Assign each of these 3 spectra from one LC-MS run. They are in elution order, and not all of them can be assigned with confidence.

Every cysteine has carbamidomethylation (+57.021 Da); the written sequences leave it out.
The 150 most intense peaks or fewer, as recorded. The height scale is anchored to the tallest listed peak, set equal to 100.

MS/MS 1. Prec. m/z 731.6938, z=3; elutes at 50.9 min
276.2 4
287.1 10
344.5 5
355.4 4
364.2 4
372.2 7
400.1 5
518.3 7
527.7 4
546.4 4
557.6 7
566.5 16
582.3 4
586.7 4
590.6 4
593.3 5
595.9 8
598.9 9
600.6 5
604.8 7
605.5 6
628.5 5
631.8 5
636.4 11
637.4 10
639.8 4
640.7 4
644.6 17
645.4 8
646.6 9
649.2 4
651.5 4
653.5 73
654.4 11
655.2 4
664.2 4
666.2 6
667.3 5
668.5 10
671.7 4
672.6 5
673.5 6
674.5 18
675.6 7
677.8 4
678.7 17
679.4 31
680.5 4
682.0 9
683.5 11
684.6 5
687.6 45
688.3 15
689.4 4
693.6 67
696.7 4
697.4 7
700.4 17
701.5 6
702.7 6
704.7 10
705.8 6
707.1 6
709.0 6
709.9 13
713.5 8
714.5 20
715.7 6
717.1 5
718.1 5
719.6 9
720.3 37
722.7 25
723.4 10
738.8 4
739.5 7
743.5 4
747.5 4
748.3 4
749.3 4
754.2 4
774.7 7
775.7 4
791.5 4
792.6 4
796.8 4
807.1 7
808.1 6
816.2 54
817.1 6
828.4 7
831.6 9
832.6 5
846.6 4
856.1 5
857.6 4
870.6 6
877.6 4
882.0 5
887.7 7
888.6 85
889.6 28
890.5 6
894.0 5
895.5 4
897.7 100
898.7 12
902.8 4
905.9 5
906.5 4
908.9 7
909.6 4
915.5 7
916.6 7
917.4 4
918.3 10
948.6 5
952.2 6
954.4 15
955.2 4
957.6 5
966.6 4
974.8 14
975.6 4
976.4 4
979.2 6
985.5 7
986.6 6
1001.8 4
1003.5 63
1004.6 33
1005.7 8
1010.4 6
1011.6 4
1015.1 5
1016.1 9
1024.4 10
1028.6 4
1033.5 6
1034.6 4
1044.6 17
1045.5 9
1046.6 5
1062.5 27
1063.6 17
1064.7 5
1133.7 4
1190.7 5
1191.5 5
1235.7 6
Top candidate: DGNIYHQSFKN(deam)GGSPSSGLVK - near certain
Elemental formula: C95H145N27O33
Calculated mass: 2192.0498 Da
Error: +4.4 ppm
Cleavages seen: 15 of 20
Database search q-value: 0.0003
Order taken from the database: G2-N3, G13-S14, P15-G18
Matched peaks:
287.1	b3
400.1	b4
566.5	y12²⁺
598.9	y17³⁺
636.4	y18³⁺
653.5	b11²⁺
674.5	y14-H2O²⁺ or y19³⁺
682.0	b12²⁺
683.5	y14²⁺
687.6	y7
693.6	y20³⁺
700.4	b6
701.5	b6 M+1
816.2	y16²⁺
828.4	b7
831.6	y9
832.6	y9 M+1
888.6	y10
897.7	y17²⁺
915.5	b8
918.3	b18²⁺
954.4	y18²⁺
974.8	b19²⁺
1003.5	y11
1004.6	y11 M+1
1024.4	b20²⁺
1044.6	b9-H2O
1045.5	b9-H2O M+1
1062.5	b9
1063.6	b9 M+1

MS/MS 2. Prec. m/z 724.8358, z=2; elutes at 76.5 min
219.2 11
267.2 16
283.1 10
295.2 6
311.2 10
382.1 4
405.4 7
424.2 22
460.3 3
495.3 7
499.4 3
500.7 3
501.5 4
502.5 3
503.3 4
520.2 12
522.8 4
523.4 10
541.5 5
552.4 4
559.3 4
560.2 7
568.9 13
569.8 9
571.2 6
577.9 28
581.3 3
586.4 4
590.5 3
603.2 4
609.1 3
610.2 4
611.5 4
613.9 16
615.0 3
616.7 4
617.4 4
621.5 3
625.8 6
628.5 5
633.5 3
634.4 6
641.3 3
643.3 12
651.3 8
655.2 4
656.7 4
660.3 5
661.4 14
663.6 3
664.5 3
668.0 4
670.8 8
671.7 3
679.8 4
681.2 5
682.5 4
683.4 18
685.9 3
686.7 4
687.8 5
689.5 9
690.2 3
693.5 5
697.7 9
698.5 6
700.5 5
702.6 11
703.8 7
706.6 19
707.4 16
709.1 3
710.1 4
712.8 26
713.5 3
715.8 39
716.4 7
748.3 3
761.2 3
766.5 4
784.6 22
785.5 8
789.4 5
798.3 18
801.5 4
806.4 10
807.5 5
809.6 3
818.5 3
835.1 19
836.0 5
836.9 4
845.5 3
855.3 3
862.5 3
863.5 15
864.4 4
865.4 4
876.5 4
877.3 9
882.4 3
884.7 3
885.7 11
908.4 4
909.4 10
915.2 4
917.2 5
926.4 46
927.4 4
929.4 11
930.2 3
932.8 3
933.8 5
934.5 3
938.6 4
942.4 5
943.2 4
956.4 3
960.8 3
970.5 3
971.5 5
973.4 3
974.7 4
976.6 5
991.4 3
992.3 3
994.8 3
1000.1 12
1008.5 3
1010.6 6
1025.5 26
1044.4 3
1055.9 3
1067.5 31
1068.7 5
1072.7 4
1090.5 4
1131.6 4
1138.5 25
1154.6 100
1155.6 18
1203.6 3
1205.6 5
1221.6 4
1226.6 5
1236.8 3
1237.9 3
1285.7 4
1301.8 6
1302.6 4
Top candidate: FYLVQDYN(deam)SGNK - very likely
Elemental formula: C66H93N15O22
Calculated mass: 1447.6620 Da
Error: -3.4 ppm
Cleavages seen: 8 of 11
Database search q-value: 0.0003
Order taken from the database: F1-Y2, G10-K12
Matched peaks:
283.1	a2
311.2	b2
424.2	b3
495.3	a4
520.2	y5
523.4	b4
651.3	b5
683.4	y6
715.8	p-H2O²⁺
766.5	b6
798.3	y7
909.4	y8-NH3
926.4	y8
927.4	y8 M+1
929.4	b7
930.2	b7 M+1
1025.5	y9
1044.4	b8
1131.6	b9
1138.5	y10

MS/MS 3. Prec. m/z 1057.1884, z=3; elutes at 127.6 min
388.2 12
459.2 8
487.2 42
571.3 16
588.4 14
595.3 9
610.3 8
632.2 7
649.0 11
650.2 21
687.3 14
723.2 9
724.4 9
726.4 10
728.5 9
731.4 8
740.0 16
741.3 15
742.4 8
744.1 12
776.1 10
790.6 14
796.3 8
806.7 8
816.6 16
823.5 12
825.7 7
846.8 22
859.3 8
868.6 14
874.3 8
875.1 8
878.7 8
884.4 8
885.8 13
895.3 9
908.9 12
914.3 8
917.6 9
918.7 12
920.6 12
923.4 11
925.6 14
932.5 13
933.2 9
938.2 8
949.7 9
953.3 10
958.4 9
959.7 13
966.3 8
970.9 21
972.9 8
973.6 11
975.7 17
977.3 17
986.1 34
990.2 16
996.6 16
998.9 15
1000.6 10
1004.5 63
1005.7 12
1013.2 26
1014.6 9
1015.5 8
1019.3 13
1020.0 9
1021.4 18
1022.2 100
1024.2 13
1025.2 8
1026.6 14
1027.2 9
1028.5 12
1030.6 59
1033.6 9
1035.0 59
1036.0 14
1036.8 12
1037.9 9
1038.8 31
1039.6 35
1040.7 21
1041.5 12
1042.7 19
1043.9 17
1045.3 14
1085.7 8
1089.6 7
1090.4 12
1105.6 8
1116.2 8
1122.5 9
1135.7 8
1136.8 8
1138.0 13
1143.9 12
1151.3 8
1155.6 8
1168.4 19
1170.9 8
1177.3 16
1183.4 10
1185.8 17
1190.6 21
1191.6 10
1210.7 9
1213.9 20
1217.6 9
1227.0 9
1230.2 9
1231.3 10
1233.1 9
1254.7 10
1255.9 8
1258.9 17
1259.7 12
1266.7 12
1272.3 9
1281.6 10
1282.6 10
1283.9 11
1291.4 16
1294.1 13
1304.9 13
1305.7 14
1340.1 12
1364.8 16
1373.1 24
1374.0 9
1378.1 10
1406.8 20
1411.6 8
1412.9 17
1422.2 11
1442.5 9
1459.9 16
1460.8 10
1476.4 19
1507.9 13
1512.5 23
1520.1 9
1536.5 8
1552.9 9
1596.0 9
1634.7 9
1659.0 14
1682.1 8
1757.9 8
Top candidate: N(deam)YIM(ox)IEEKPMEIALATDNPYEVLEQAK - toss-up; alternatively NYIM(ox)IEEKPMEIALATDNPYEVLEQAK selected as M+1 - long shot; alternatively NYIMIEEKPM(ox)EIALATDNPYEVLEQAK selected as M+1 - long shot
Matched peaks for the leading candidate:
588.4	y5
790.6	b13²⁺
796.3	y14²⁺
816.6	y7
933.2	b16²⁺
1038.8	b18-H2O²⁺ or b8
1135.7	b9
1190.6	y10
1191.6	y10 M+1
1266.7	b10
1305.7	y11
1406.8	y12
1412.9	b24²⁺
1512.5	b26²⁺
1757.9	y16-NH3

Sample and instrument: The sample was sourced from Staphylococcus aureus subsp. aureus str. Newman. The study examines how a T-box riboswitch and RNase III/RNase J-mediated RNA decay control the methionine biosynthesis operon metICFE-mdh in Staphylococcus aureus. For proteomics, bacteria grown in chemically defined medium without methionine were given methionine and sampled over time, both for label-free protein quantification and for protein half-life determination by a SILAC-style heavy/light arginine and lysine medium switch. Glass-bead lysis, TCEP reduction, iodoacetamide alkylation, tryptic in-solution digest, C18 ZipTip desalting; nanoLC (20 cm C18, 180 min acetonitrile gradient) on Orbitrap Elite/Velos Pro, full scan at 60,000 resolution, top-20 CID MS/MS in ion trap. Sample conditions: strain: Newman; material: cells; medium: chemically defined medium without methionine; treatment: methionine addition after methionine deprivation; dose: 10 mM methionine; time: 240 min after methionine addition; method: Orbitrap Elite, label-free. Proteolysis: trypsin. These are CID spectra. Expect fragment mass errors of up to 0.5 m/z.